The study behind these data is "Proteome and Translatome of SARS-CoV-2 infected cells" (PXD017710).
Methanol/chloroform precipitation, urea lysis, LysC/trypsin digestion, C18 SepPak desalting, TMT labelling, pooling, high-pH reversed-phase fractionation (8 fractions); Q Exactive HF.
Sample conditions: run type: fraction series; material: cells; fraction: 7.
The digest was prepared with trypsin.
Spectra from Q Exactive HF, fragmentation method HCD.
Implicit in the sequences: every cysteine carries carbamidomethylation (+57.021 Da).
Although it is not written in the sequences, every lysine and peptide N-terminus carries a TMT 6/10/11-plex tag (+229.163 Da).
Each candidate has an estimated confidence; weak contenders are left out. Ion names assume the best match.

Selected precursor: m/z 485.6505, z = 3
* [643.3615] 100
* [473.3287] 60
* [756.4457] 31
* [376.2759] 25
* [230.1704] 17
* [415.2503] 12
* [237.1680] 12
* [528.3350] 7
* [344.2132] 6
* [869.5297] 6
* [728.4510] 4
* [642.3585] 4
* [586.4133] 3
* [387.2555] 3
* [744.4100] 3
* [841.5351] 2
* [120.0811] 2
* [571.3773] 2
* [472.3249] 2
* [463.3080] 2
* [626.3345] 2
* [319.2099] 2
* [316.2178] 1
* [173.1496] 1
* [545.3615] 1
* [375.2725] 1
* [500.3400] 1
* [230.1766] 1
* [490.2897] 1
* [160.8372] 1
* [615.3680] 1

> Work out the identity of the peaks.
376.2759 y1, 473.3287 y2, 237.1680 y2^2+, 586.4133 y3, 344.2132 b1, 415.2503 b2, 528.3350 b3, 643.3615 b4, 756.4457 b5, 869.5297 b6, 626.3345 b4-NH3, 316.2178 a1, 387.2555 a2, 500.3400 a3, 615.3680 a4, 728.4510 a5, 841.5351 a6, 230.1704 intact tag

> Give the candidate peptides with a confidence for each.
- NALDLLLPK - 0.99

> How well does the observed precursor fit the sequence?
A theoretical m/z of 485.6497 puts the error at +1.6 ppm.

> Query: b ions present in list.
b1, b2, b3, b4, b5 and b6.

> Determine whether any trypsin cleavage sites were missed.
It has none.

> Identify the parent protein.
Adenylosuccinate lyase (ADSL, P30566), residues 126 to 134.